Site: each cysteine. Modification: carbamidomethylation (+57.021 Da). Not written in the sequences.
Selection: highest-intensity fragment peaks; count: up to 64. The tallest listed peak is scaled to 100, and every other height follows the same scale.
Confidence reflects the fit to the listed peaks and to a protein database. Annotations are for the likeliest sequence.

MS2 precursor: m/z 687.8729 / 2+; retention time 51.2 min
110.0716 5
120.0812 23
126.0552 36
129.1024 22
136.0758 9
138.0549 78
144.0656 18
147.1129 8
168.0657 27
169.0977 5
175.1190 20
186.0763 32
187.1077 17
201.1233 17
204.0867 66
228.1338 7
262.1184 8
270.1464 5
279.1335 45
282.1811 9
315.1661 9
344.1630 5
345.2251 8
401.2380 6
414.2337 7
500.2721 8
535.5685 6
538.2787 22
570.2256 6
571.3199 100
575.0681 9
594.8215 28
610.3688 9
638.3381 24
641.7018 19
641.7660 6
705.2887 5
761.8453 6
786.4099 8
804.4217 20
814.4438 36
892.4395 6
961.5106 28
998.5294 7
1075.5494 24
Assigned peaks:
- 571.32: y5+
- 814.44: y7+
- 961.51: y8+
- 594.82: y10++
- 638.34: y11++
- 1075.55: y9+
- 120.08: F immonium
- 538.28: y9++
- 175.12: y1+
- 804.42: b7+
- 201.12: internal SL
- 187.11: b2+
- 282.18: b3-H2O+
- 315.17: internal SLN
- 345.23: y3+
- 262.12: internal NF
- 786.41: b7-H2O+
- 414.23: b4+
- 228.13: internal LN
- 169.10: b2-H2O+
Assignment: VSLNFKDPEAVR
Conf.: very strong, 99%
Modified residues: none
Formula: C61H99N17O19
Calculated mass: 1373.7303 Da
Precursor error: +0.7 ppm
Share of listed intensity explained: 48%
Cleavages seen: 8 of 11
Source protein: RNA N(6)-adenosine-methyltransferase METTL16 (Mettl16, Q9CQG2)
Residues: 42-53
Protein's organism: Mus musculus
Residues the ladder does not order: K6-D7, P8-E9, A10-V11

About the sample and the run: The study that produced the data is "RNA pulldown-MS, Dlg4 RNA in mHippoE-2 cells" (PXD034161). Taxon: Mus musculus. Recorded for this sample: strain: mHippoE-2; material: hippocampal cell line lysate; extract: RNA pulldown, streptavidin-agarose, biotin elution. Proteins were cut into peptides with trypsin. The instrument used was Q Exactive HF.